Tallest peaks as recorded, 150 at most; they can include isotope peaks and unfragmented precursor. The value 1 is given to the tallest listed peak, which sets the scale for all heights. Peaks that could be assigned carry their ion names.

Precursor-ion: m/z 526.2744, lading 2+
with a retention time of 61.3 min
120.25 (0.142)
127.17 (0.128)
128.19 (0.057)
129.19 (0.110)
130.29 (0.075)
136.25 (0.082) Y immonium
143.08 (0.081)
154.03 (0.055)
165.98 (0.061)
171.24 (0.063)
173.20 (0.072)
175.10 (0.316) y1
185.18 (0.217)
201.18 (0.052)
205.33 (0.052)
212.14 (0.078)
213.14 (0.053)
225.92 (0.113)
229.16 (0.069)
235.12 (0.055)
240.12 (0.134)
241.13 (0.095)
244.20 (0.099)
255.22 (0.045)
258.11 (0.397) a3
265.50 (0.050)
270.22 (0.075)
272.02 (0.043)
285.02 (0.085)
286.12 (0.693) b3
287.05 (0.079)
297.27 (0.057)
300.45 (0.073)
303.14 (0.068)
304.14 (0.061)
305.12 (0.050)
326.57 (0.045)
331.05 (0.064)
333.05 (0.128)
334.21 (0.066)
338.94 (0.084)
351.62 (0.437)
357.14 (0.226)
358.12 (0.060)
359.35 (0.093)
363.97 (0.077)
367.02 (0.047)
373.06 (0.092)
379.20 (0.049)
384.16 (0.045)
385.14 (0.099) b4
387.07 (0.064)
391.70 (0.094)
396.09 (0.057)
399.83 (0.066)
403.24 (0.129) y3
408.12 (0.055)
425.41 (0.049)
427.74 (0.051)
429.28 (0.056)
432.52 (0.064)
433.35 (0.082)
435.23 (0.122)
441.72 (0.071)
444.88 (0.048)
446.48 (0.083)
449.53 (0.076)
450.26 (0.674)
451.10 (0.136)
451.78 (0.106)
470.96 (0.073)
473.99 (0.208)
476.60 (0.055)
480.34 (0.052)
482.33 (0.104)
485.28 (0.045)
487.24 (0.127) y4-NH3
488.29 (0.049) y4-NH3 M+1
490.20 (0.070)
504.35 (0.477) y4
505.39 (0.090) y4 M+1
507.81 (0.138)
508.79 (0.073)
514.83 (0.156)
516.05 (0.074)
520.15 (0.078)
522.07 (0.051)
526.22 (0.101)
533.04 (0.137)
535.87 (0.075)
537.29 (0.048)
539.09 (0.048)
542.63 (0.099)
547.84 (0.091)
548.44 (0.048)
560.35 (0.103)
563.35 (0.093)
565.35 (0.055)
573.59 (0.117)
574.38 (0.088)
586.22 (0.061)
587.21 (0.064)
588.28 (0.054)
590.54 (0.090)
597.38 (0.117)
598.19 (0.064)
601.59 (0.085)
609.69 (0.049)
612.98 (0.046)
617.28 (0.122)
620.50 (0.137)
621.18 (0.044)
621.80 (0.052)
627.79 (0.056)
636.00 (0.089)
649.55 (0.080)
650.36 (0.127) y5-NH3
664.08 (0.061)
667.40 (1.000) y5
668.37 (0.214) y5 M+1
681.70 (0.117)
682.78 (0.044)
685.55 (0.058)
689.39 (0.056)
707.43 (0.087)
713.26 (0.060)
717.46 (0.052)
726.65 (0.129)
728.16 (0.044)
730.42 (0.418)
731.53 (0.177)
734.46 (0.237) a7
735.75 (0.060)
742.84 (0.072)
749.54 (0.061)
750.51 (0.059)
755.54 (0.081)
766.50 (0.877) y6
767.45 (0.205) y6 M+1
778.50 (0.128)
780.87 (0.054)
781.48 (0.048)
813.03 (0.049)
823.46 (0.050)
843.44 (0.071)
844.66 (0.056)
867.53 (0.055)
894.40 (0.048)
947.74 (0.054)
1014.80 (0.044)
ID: N(+0.98)GIVYTLDR [98%]
Mods: deamidation on N1; Elemental formula: C46H74N12O16; Theoretical neutral mass: 1050.5346 Da; Mass error: -0.3 ppm; Intensity explained: 30%

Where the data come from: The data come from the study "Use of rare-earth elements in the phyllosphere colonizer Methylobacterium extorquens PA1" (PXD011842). Sample organism: Methylorubrum extorquens PA1. Experimental condition: strain: PA1; material: bacterial cells. The protein sample was treated with trypsin for digestion. Fragmentation was carried out by HCD, with Orbitrap Fusion as the instrument. Expect fragment mass errors of up to 0.5 m/z.